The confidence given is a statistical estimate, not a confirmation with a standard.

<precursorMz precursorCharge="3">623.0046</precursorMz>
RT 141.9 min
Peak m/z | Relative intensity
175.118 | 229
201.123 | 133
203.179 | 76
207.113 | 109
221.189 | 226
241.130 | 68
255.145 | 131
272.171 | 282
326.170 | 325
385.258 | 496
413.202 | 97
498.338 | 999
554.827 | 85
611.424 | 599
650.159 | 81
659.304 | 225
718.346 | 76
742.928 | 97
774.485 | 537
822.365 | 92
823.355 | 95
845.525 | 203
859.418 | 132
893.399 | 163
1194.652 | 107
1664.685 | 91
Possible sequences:
- ISPLDFGEYAYLLIPR (firm, 99%)
Modifications: none | Molecular formula: C90H135N19O24 | Calculated mass: 1865.9927 Da | Precursor mass error: -0.4 ppm | Share of listed intensity explained: 78% | Bond coverage: 10 of 15 | Residues the ladder does not order: I1-S2, P3-F6, G7-E8
Matched peaks: 175.118 y1+ +R | 272.171 y2+ +P | 385.258 y3+ +I | 498.338 y4+ +L | 611.424 y5+ +L | 774.485 y6+ +Y | 845.525 y7+ +A | 1194.652 y10+ +GEY | 201.123 b2+ +IS | 859.418 b8+ | 255.145 y2-NH3+ | 326.170 int. PLD | 413.202 int. SPLD | 659.304 int. PLDFGE

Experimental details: Material from Aquifex aeolicus was analysed. Conditions of this sample: strain: VF5; material: cells; medium: SME mineral medium with H2/CO2 and thiosulfate; time: late exponential phase; extract: soluble fraction. Protease: trypsin. Fragment spectra were generated by HCD and measured on Q Exactive.